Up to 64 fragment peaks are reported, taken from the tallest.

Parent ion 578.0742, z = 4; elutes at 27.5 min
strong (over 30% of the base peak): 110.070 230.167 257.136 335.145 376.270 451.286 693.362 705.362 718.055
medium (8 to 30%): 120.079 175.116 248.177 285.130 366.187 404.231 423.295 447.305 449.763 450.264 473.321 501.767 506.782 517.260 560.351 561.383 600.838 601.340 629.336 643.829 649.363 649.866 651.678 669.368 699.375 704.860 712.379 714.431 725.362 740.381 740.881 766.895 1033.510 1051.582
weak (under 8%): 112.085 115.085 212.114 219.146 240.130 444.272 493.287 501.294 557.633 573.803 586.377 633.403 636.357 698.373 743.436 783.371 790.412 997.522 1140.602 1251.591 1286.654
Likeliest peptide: (tmt)-SSPQIRNPPSDAVQRAK(tmt)
Probability: 99%
Mods: a TMT 6/10/11-plex tag on the N-terminus and a TMT 6/10/11-plex tag on K17; Chemical formula: C93[13C]8H171N29[15N]2O30; Share of listed intensity explained: 27%; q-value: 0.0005; Source protein: Peripheral plasma membrane protein CASK (Cask, O70589); Protein's organism: Mus musculus; Observed mass: 2308.268 Da
Annotated peaks:
y1 +K(tmt)	376.270
y2 +A	447.305
y6^2	451.286
y9^2 +PSD	600.838
y10^2 +P	649.363
b2 +(tmt)-SS	404.231
b4 +PQ	629.336
b6^2 +IR	449.763
b7^2 +N	506.782
b11^2	704.860
b12^2 +A	740.381
y3-NH3	586.377
y4-NH3	714.431
a4	601.340
Imm-R-NH3	112.085
tag ion	230.167

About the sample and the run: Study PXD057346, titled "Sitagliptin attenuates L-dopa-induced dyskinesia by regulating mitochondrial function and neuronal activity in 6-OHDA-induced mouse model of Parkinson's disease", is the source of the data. The sample is from Mus musculus. Sample details: run type: fraction series; material: striatum; mixed conditions: vehicle + L-dopa and sitagliptin + L-dopa; fraction: fraction 01. Protease: trypsin. The instrument was Orbitrap Exploris 240, and the fragmentation method was HCD.